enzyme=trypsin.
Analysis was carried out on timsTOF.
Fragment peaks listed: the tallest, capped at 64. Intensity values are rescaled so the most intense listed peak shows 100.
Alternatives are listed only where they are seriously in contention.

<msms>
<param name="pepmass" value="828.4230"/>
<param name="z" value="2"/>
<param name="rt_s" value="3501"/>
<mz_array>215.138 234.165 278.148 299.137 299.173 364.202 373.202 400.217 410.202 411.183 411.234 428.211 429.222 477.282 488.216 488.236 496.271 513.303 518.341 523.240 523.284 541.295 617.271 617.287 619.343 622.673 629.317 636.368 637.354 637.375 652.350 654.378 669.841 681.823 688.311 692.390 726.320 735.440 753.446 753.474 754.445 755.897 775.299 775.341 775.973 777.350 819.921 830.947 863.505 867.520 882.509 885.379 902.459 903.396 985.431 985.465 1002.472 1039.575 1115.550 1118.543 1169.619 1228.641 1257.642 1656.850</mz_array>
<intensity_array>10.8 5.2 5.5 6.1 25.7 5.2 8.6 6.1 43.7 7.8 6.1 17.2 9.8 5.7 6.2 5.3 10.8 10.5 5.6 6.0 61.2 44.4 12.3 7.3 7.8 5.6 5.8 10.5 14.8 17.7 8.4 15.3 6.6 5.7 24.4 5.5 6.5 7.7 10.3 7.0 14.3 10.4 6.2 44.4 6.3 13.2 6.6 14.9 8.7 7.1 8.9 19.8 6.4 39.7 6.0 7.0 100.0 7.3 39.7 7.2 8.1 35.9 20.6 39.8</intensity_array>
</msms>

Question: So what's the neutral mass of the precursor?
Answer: 1654.831 Da, where the mass equals 2 times (m/z − 1.00728).

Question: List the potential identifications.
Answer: EIGQLIVQSAEDPEK
Certainty: 99%

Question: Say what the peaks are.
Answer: y9 at 1002.472 | b5-H2O at 523.284 | b5 at 541.295 | y7 at 775.341 | b4-H2O at 410.202 | y10 at 1115.550 | y8 at 903.396 | y11 at 1228.641 | y6 at 688.311 | y8-H2O at 885.379 | b4 at 428.211 | b6 at 654.378 | b6-NH3 at 637.354 | y5 at 617.271 | a2 at 215.138 | a5 at 513.303 | b6-H2O at 636.368 | b7 at 753.446 | y3 at 373.202 | b4-NH3 at 411.183 | b7-H2O at 735.440 | b10 at 1039.575 | precursor-NH3(2+) at 819.921 | y12-H2O(2+) at 669.841 | a4 at 400.217 | y9-NH3 at 985.431 | y4 at 488.236

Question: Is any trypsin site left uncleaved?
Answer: No.

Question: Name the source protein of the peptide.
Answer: DENN domain containing 10 (DENND10, A0ABI0NIS7), residues 280 to 294.